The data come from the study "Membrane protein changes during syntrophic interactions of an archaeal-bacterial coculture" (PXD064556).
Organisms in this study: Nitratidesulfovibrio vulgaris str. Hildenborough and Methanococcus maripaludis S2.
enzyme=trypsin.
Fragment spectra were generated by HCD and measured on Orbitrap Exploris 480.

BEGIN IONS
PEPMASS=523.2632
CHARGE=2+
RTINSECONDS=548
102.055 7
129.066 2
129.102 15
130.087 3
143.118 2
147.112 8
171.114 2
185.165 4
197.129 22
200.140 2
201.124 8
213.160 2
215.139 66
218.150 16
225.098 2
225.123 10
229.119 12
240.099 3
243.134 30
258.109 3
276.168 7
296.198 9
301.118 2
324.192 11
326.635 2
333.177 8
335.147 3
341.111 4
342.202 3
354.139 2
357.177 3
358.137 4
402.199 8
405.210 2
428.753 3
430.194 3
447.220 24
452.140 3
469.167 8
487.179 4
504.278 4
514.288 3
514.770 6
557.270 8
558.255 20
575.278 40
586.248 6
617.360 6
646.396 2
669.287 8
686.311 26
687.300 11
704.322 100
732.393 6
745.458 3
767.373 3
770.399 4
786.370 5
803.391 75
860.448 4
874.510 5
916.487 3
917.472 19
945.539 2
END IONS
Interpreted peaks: 147.11 (y1), 218.15 (y2), 333.18 (y3), 447.22 (y4), 575.28 (y5), 704.32 (y6), 803.39 (y7), 402.20 (y7(2+)), 243.13 (b2), 342.20 (b3), 129.10 (y1-18), 130.09 (y1-17), 200.14 (y2-18), 201.12 (y2-17), 430.19 (y4-17), 557.27 (y5-18), 558.26 (y5-17), 686.31 (y6-18), 687.30 (y6-17), 786.37 (y7-17), 225.12 (b2-18), 324.19 (b3-18), 102.06 (a1), 215.14 (a2), 185.17 (LV-28 internal), 213.16 (LV internal), 229.12 (VE internal), 240.10 (EQ-18 internal), 258.11 (EQ internal), 357.18 (VEQ internal), 358.14 (QND internal), 487.18 (EQND internal)
Best match: ELVEQNDAK (confident)
Mods: none | Elemental formula: C43H72N12O18 | Error: +3.0 ppm | Bonds covered: 7 of 8 | Source protein: Elongation factor 1-beta (ef1b, Q6LXF0) | Residues: 28-36 | Protein's organism: Methanococcus maripaludis | Measured neutral mass: 1044.512 Da